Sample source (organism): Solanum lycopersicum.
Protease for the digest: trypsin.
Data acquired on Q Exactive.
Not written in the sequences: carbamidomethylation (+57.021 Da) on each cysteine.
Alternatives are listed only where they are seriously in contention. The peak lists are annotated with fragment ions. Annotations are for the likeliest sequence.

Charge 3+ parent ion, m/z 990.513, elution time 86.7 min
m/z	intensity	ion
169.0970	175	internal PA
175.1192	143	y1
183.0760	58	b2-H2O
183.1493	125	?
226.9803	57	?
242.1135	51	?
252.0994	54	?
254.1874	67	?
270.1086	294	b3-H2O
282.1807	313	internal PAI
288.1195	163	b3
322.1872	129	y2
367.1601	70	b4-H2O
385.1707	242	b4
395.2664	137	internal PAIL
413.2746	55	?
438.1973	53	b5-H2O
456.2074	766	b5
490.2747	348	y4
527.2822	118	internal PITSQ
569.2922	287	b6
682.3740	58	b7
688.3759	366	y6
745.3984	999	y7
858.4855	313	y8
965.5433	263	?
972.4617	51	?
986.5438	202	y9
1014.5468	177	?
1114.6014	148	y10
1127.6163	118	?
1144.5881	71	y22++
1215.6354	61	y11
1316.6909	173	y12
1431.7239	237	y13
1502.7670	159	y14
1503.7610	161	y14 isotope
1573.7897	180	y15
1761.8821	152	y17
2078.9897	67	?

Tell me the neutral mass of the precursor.
The calculation (m/z − 1.00728) × 3 returns 2968.517 Da.

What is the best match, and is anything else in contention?
(ac)-ASSPAILPITSQSTAADTTQQIGPTPAFR
Confidence in the match: 99%